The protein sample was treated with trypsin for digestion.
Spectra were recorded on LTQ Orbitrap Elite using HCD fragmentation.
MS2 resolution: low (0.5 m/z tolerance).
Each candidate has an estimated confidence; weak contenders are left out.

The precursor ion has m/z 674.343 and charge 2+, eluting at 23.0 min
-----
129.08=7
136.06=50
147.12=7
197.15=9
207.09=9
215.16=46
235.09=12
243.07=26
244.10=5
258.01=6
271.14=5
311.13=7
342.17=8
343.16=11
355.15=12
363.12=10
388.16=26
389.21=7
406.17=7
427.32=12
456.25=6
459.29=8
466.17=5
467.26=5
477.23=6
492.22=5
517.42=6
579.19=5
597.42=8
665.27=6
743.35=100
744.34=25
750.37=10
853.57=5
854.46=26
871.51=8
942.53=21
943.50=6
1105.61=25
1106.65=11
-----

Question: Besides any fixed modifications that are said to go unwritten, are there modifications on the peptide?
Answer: Nope.

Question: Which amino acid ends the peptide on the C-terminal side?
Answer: Lysine, symbol K.

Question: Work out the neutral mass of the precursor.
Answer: A neutral mass of 1346.671 Da follows from (m/z − 1.00728) × 2.

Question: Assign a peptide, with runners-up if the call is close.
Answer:
* EIYAQPEQLEK [0.99]

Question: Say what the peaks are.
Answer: y1 = 147.12, y4 = 517.42, y6 = 743.35, y7 = 871.51, y8 = 942.53, y9 = 1105.61, b2 = 243.07, b3 = 406.17, b4 = 477.23, y1-H2O = 129.08, y6-H2O^2 = 363.12, y7-H2O = 853.57, y7-NH3 = 854.46, y7-H2O^2 = 427.32, b3-H2O = 388.16, b4-H2O = 459.29, a2 = 215.16, p-H2O^2 = 665.27, imm. Y = 136.06, y6 M+1 = 744.34, y8 M+1 = 943.50, y9 M+1 = 1106.65

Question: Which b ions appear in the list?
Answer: b2, b3 and b4.

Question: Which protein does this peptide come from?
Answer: Energy-coupling factor transporter ATP-binding protein EcfA2 (Ccel_0791, B8I812, Ruminiclostridium cellulolyticum), residues 228 to 238.

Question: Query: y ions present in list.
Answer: y1, y4, y6, y7, y8 and y9.